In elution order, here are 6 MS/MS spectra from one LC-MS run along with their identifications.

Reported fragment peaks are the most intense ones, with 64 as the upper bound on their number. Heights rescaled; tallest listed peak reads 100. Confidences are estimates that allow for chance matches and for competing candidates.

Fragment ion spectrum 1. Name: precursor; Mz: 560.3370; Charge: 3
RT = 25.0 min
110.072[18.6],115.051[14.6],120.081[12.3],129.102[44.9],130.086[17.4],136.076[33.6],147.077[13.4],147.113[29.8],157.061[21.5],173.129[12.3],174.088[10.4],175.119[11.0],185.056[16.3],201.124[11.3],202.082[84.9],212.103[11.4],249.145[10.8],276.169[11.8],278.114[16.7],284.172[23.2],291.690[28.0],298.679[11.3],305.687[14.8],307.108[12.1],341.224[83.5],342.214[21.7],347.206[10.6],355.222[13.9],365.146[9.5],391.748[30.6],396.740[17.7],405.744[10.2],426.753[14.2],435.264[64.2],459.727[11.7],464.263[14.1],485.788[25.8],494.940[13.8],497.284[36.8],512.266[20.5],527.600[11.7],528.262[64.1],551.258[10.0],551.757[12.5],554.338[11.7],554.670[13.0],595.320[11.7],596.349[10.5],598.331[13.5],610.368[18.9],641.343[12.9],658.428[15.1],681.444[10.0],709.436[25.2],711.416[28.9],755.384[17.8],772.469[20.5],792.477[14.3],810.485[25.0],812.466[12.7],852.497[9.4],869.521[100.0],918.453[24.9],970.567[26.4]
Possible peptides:
  RKPDIVTPNGLNVKK [high, 99%]
Ions assigned:
110.072[18.6] <?>,115.051[14.6] <?>,120.081[12.3] <?>,129.102[44.9] <y_1-H2O+>,130.086[17.4] <y_1-NH3+>,136.076[33.6] <?>,147.077[13.4] <?>,147.113[29.8] <y_1+>,157.061[21.5] <?>,173.129[12.3] <?>,174.088[10.4] <?>,175.119[11.0] <?>,185.056[16.3] <?>,201.124[11.3] <?>,202.082[84.9] <?>,212.103[11.4] <?>,249.145[10.8] <b_4++>,276.169[11.8] <?>,278.114[16.7] <?>,284.172[23.2] <?>,291.690[28.0] <?>,298.679[11.3] <?>,305.687[14.8] <b_5++>,307.108[12.1] <?>,341.224[83.5] <?>,342.214[21.7] <internal-NVK>,347.206[10.6] <?>,355.222[13.9] <b_6++>,365.146[9.5] <?>,391.748[30.6] <?>,396.740[17.7] <b_7-H2O++>,405.744[10.2] <b_7++>,426.753[14.2] <y_8-NH3++>,435.264[64.2] <y_8++>,459.727[11.7] <?>,464.263[14.1] <?>,485.788[25.8] <y_9++>,494.940[13.8] <?>,497.284[36.8] <b_4+>,512.266[20.5] <?>,527.600[11.7] <?>,528.262[64.1] <?>,551.258[10.0] <?>,551.757[12.5] <?>,554.338[11.7] <prec-H2O+++>,554.670[13.0] <prec-H2O+++ iso1>,595.320[11.7] <internal-PNGLNV>,596.349[10.5] <b_11++>,598.331[13.5] <?>,610.368[18.9] <b_5+>,641.343[12.9] <?>,658.428[15.1] <y_6+>,681.444[10.0] <a_6+>,709.436[25.2] <b_6+>,711.416[28.9] <?>,755.384[17.8] <?>,772.469[20.5] <y_7+>,792.477[14.3] <b_7-H2O+>,810.485[25.0] <b_7+>,812.466[12.7] <?>,852.497[9.4] <y_8-NH3+>,869.521[100.0] <y_8+>,918.453[24.9] <?>,970.567[26.4] <y_9+>

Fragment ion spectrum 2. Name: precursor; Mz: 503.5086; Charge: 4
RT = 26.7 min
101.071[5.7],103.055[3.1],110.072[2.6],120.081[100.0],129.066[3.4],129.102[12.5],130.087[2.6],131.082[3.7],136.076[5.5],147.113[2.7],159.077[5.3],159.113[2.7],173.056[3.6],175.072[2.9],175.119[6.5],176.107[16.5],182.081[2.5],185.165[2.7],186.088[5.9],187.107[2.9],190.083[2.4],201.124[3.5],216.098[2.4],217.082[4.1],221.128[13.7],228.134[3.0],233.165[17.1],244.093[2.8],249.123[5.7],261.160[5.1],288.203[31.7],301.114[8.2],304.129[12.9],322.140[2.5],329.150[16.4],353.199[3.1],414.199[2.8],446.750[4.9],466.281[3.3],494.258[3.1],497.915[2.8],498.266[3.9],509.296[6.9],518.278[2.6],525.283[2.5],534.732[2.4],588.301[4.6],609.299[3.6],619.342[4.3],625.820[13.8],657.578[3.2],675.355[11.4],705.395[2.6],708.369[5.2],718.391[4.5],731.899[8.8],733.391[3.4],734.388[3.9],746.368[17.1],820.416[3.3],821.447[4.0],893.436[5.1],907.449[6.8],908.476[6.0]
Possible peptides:
  FTDGQLVSQKSDSSKDIR [high, 99%]
Ions assigned:
101.071[5.7] <Imm-Q>,103.055[3.1] <?>,110.072[2.6] <?>,120.081[100.0] <Imm-F>,129.066[3.4] <?>,129.102[12.5] <?>,130.087[2.6] <?>,131.082[3.7] <?>,136.076[5.5] <?>,147.113[2.7] <?>,159.077[5.3] <?>,159.113[2.7] <internal-VS-CO>,173.056[3.6] <internal-DG>,175.072[2.9] <internal-SS>,175.119[6.5] <y_1+>,176.107[16.5] <?>,182.081[2.5] <?>,185.165[2.7] <?>,186.088[5.9] <internal-GQ>,187.107[2.9] <internal-VS>,190.083[2.4] <?>,201.124[3.5] <?>,216.098[2.4] <internal-SQ>,217.082[4.1] <internal-TD>,221.128[13.7] <a_2+>,228.134[3.0] <?>,233.165[17.1] <?>,244.093[2.8] <?>,249.123[5.7] <b_2+>,261.160[5.1] <?>,288.203[31.7] <y_2+>,301.114[8.2] <internal-DGQ>,304.129[12.9] <?>,322.140[2.5] <?>,329.150[16.4] <?>,353.199[3.1] <y_6++>,414.199[2.8] <internal-DGQL>,446.750[4.9] <?>,466.281[3.3] <?>,494.258[3.1] <?>,497.915[2.8] <?>,498.266[3.9] <?>,509.296[6.9] <?>,518.278[2.6] <y_9++>,525.283[2.5] <?>,534.732[2.4] <?>,588.301[4.6] <y_16+++>,609.299[3.6] <?>,619.342[4.3] <?>,625.820[13.8] <y_11++>,657.578[3.2] <?>,675.355[11.4] <y_12++>,705.395[2.6] <y_6+>,708.369[5.2] <?>,718.391[4.5] <?>,731.899[8.8] <y_13++>,733.391[3.4] <?>,734.388[3.9] <?>,746.368[17.1] <?>,820.416[3.3] <y_7+>,821.447[4.0] <?>,893.436[5.1] <?>,907.449[6.8] <y_8+>,908.476[6.0] <?>

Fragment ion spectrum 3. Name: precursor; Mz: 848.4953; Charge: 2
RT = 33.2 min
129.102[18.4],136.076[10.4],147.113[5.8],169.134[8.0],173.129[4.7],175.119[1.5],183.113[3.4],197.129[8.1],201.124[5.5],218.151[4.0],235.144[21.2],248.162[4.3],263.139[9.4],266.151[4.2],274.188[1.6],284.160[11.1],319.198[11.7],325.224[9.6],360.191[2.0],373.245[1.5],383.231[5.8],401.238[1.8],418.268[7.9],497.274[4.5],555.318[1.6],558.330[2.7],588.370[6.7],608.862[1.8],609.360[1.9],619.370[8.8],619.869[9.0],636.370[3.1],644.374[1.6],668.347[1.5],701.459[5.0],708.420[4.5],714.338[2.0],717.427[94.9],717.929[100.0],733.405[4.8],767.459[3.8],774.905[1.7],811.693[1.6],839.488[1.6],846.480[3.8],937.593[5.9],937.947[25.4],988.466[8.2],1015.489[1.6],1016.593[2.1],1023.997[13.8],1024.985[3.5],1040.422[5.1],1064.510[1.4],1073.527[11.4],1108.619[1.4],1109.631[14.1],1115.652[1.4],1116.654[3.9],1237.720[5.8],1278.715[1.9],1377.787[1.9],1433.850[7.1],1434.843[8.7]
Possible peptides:
  YVPVKGDHVIGIVTAK [high, 99%]
Ions assigned:
129.102[18.4] <y_1-H2O+>,136.076[10.4] <Imm-Y>,147.113[5.8] <y_1+>,169.134[8.0] <internal-VP-CO>,173.129[4.7] <?>,175.119[1.5] <?>,183.113[3.4] <?>,197.129[8.1] <internal-VP>,201.124[5.5] <y_2-NH3+>,218.151[4.0] <y_2+>,235.144[21.2] <a_2+>,248.162[4.3] <?>,263.139[9.4] <b_2+>,266.151[4.2] <?>,274.188[1.6] <?>,284.160[11.1] <?>,319.198[11.7] <y_3+>,325.224[9.6] <internal-PVK>,360.191[2.0] <b_3+>,373.245[1.5] <?>,383.231[5.8] <?>,401.238[1.8] <y_4-NH3+>,418.268[7.9] <y_4+>,497.274[4.5] <internal-PVKGD>,555.318[1.6] <y_11++>,558.330[2.7] <?>,588.370[6.7] <y_6+>,608.862[1.8] <?>,609.360[1.9] <?>,619.370[8.8] <y_12++>,619.869[9.0] <y_12++ iso1>,636.370[3.1] <?>,644.374[1.6] <b_6+>,668.347[1.5] <?>,701.459[5.0] <y_7+>,708.420[4.5] <y_14-H2O++>,714.338[2.0] <?>,717.427[94.9] <y_14++>,717.929[100.0] <y_14++ iso1>,733.405[4.8] <?>,767.459[3.8] <?>,774.905[1.7] <?>,811.693[1.6] <?>,839.488[1.6] <prec-H2O++>,846.480[3.8] <?>,937.593[5.9] <y_9+>,937.947[25.4] <?>,988.466[8.2] <?>,1015.489[1.6] <?>,1016.593[2.1] <?>,1023.997[13.8] <?>,1024.985[3.5] <?>,1040.422[5.1] <?>,1064.510[1.4] <?>,1073.527[11.4] <?>,1108.619[1.4] <b_10+>,1109.631[14.1] <y_11+>,1115.652[1.4] <?>,1116.654[3.9] <?>,1237.720[5.8] <y_12+>,1278.715[1.9] <b_12+>,1377.787[1.9] <b_13+>,1433.850[7.1] <y_14+>,1434.843[8.7] <y_14+ iso1>

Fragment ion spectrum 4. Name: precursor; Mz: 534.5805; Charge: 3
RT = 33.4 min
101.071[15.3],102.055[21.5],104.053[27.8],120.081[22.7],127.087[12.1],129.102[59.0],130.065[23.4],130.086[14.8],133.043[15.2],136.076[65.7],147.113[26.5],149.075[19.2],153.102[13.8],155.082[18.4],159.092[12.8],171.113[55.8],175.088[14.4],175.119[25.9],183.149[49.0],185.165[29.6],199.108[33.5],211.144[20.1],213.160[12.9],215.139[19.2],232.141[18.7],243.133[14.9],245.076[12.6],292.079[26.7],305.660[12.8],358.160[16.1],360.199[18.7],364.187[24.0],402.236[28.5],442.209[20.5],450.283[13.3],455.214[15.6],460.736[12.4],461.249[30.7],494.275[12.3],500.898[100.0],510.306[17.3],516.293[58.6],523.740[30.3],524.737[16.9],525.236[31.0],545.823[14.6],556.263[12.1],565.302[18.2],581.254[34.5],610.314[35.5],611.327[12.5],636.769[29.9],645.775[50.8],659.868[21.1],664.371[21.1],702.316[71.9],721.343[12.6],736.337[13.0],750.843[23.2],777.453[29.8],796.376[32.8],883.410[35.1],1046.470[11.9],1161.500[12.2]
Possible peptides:
  TPLEDYSGEC[+57.0215]FRK [high, 99%]
Ions assigned:
101.071[15.3] <?>,102.055[21.5] <Imm-E>,104.053[27.8] <?>,120.081[22.7] <Imm-F>,127.087[12.1] <?>,129.102[59.0] <y_1-H2O+>,130.065[23.4] <?>,130.086[14.8] <y_1-NH3+>,133.043[15.2] <Imm-C(cam)>,136.076[65.7] <Imm-Y>,147.113[26.5] <y_1+>,149.075[19.2] <?>,153.102[13.8] <?>,155.082[18.4] <?>,159.092[12.8] <?>,171.113[55.8] <a_2+>,175.088[14.4] <?>,175.119[25.9] <?>,183.149[49.0] <?>,185.165[29.6] <?>,199.108[33.5] <b_2+>,211.144[20.1] <?>,213.160[12.9] <?>,215.139[19.2] <?>,232.141[18.7] <?>,243.133[14.9] <?>,245.076[12.6] <?>,292.079[26.7] <?>,305.660[12.8] <y_4++>,358.160[16.1] <internal-LED>,360.199[18.7] <?>,364.187[24.0] <?>,402.236[28.5] <?>,442.209[20.5] <y_7++>,450.283[13.3] <y_3+>,455.214[15.6] <internal-PLED>,460.736[12.4] <?>,461.249[30.7] <?>,494.275[12.3] <?>,500.898[100.0] <y_12+++>,510.306[17.3] <?>,516.293[58.6] <?>,523.740[30.3] <y_8++>,524.737[16.9] <?>,525.236[31.0] <?>,545.823[14.6] <?>,556.263[12.1] <b_5+>,565.302[18.2] <?>,581.254[34.5] <y_9++>,610.314[35.5] <y_4+>,611.327[12.5] <?>,636.769[29.9] <y_10-H2O++>,645.775[50.8] <y_10++>,659.868[21.1] <?>,664.371[21.1] <?>,702.316[71.9] <y_11++>,721.343[12.6] <y_5-H2O+>,736.337[13.0] <?>,750.843[23.2] <y_12++>,777.453[29.8] <?>,796.376[32.8] <y_6+>,883.410[35.1] <y_7+>,1046.470[11.9] <y_8+>,1161.500[12.2] <y_9+>

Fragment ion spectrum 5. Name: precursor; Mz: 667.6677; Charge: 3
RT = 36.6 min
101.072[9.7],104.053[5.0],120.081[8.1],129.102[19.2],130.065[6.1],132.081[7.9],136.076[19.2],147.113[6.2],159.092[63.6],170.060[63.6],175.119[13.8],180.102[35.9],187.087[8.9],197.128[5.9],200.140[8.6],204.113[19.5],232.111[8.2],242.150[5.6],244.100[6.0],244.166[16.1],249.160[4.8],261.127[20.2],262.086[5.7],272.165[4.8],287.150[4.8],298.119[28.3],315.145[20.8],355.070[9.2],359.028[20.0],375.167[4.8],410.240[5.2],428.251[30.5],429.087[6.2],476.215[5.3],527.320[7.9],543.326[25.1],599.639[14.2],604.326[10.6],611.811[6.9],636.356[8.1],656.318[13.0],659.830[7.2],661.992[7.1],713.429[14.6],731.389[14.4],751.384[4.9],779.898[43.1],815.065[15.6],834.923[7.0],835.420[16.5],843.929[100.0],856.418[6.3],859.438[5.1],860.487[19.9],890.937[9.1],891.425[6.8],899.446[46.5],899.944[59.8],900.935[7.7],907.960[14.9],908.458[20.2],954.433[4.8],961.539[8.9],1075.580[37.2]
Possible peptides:
  WQQGGRPQGFQGMPSAIR [fairly high, 90%]
Ions assigned:
101.072[9.7] <Imm-Q>,104.053[5.0] <Imm-M>,120.081[8.1] <Imm-F>,129.102[19.2] <?>,130.065[6.1] <?>,132.081[7.9] <?>,136.076[19.2] <?>,147.113[6.2] <?>,159.092[63.6] <Imm-W>,170.060[63.6] <?>,175.119[13.8] <y_1+>,180.102[35.9] <?>,187.087[8.9] <?>,197.128[5.9] <?>,200.140[8.6] <?>,204.113[19.5] <?>,232.111[8.2] <?>,242.150[5.6] <?>,244.100[6.0] <?>,244.166[16.1] <?>,249.160[4.8] <?>,261.127[20.2] <?>,262.086[5.7] <?>,272.165[4.8] <y_5++>,287.150[4.8] <a_2+>,298.119[28.3] <b_2-NH3+>,315.145[20.8] <b_2+>,355.070[9.2] <?>,359.028[20.0] <?>,375.167[4.8] <?>,410.240[5.2] <?>,428.251[30.5] <?>,429.087[6.2] <?>,476.215[5.3] <?>,527.320[7.9] <?>,543.326[25.1] <y_5+>,599.639[14.2] <?>,604.326[10.6] <?>,611.811[6.9] <?>,636.356[8.1] <?>,656.318[13.0] <?>,659.830[7.2] <?>,661.992[7.1] <prec-NH3+++>,713.429[14.6] <?>,731.389[14.4] <y_7+>,751.384[4.9] <y_14++>,779.898[43.1] <y_15++>,815.065[15.6] <?>,834.923[7.0] <y_16-H2O++>,835.420[16.5] <y_16-NH3++>,843.929[100.0] <y_16++>,856.418[6.3] <?>,859.438[5.1] <y_8+>,860.487[19.9] <?>,890.937[9.1] <?>,891.425[6.8] <?>,899.446[46.5] <y_17-NH3++>,899.944[59.8] <y_17-NH3++ iso1>,900.935[7.7] <?>,907.960[14.9] <y_17++>,908.458[20.2] <y_17++ iso1>,954.433[4.8] <?>,961.539[8.9] <?>,1075.580[37.2] <?>

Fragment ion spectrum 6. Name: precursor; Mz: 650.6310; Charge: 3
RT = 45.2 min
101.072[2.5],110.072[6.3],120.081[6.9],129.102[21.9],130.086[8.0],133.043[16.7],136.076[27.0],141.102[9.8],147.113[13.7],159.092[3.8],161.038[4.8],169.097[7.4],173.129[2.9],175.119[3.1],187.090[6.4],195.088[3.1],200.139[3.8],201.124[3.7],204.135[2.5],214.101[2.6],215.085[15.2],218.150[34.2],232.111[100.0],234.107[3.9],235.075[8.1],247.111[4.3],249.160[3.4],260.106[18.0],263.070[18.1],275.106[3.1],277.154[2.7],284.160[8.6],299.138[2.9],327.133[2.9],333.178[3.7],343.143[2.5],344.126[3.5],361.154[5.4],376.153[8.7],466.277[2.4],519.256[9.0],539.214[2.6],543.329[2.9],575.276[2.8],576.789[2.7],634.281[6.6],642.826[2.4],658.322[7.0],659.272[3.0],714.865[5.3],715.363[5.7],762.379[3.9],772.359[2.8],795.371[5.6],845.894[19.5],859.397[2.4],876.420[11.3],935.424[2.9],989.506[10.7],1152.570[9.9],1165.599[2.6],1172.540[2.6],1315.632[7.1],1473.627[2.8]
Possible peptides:
  C[+57.0215]VTC[+57.0215]IYYLNKDWDAK as its M+1 isotope [fairly high, 90%]
Ions assigned:
101.072[2.5] <?>,110.072[6.3] <?>,120.081[6.9] <?>,129.102[21.9] <y_1-H2O+>,130.086[8.0] <y_1-NH3+>,133.043[16.7] <a_1+>,136.076[27.0] <Imm-Y>,141.102[9.8] <?>,147.113[13.7] <y_1+>,159.092[3.8] <Imm-W>,161.038[4.8] <?>,169.097[7.4] <?>,173.129[2.9] <?>,175.119[3.1] <?>,187.090[6.4] <?>,195.088[3.1] <?>,200.139[3.8] <y_2-H2O+>,201.124[3.7] <y_2-NH3+>,204.135[2.5] <?>,214.101[2.6] <?>,215.085[15.2] <?>,218.150[34.2] <y_2+>,232.111[100.0] <a_2+>,234.107[3.9] <?>,235.075[8.1] <?>,247.111[4.3] <?>,249.160[3.4] <internal-IY-CO>,260.106[18.0] <b_2+>,263.070[18.1] <?>,275.106[3.1] <?>,277.154[2.7] <internal-IY>,284.160[8.6] <?>,299.138[2.9] <internal-YY-CO>,327.133[2.9] <internal-YY>,333.178[3.7] <y_3+>,343.143[2.5] <b_3-H2O+>,344.126[3.5] <?>,361.154[5.4] <b_3+>,376.153[8.7] <?>,466.277[2.4] <?>,519.256[9.0] <y_4+>,539.214[2.6] <?>,543.329[2.9] <?>,575.276[2.8] <?>,576.789[2.7] <y_9++>,634.281[6.6] <?>,642.826[2.4] <?>,658.322[7.0] <?>,659.272[3.0] <?>,714.865[5.3] <y_11++>,715.363[5.7] <y_11++ iso1>,762.379[3.9] <y_6+>,772.359[2.8] <?>,795.371[5.6] <?>,845.894[19.5] <?>,859.397[2.4] <y_7-NH3+>,876.420[11.3] <y_7+>,935.424[2.9] <?>,989.506[10.7] <y_8+>,1152.570[9.9] <y_9+>,1165.599[2.6] <?>,1172.540[2.6] <?>,1315.632[7.1] <b_10+>,1473.627[2.8] <?>

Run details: The sample originates from Homo sapiens. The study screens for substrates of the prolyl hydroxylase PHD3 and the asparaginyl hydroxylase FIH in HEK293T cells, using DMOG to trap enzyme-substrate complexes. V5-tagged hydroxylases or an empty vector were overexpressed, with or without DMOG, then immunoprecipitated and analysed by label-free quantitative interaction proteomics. Conditions of this sample: strain: HEK293T; medium: DMEM with 10% fetal calf serum and 2 mM glutamine; method: Q Exactive, HCD, label-free. The proteins underwent trypsin digestion. Acquired with HCD fragmentation.